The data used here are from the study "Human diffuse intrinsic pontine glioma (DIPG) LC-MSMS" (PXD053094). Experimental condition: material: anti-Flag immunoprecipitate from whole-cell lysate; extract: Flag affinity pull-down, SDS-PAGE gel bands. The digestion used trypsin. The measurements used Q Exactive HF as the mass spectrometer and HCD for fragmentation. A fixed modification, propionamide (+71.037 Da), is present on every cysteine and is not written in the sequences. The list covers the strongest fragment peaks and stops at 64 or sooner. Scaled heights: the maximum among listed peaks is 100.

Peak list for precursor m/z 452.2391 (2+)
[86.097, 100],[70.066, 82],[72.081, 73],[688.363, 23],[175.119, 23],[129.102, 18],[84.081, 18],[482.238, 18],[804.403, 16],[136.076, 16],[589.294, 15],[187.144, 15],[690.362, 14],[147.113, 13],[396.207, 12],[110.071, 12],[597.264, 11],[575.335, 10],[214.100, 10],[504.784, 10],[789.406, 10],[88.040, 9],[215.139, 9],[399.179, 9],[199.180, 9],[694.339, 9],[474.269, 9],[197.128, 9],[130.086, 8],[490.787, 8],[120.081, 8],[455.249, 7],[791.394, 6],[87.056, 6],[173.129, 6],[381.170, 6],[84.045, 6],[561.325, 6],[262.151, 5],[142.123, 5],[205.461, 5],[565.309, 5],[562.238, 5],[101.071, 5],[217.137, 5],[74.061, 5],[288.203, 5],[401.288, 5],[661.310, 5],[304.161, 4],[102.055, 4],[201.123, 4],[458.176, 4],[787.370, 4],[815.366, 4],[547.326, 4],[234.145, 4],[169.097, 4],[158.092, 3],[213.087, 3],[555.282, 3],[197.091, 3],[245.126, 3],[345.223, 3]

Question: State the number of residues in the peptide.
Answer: It contains 7 residues.

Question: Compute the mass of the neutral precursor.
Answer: Neutral mass: 902.464 Da; formula: (m/z − 1.00728) × 2.

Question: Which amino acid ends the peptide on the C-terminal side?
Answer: Arginine [R].

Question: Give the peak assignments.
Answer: 175.12 -> y1 +R, 288.20 -> y2 +L, 401.29 -> y3 +I, 575.34 -> y4 +C, 690.36 -> y5 +D, 804.40 -> y6 +N, 158.09 -> y1-NH3, 787.37 -> y6-NH3, 197.09 -> b2-NH3, 72.08 -> imm(V), 86.10 -> imm(L/I), 87.06 -> imm(N), 88.04 -> imm(D)

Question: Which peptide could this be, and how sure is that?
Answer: VNDCILR (prob. 99%)

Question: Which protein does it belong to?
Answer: Disks large homolog 2 (DLG2, Q15700), residues 146 to 152 (other genes whose proteins hold it: 1).

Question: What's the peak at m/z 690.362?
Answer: At m/z 690.362 the ion is y5, which denotes the last 5 residues (DCILR), charge 1+.

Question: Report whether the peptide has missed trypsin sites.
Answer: It has none.

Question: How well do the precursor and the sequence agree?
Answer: Calc. m/z 452.2395, error -0.8 ppm.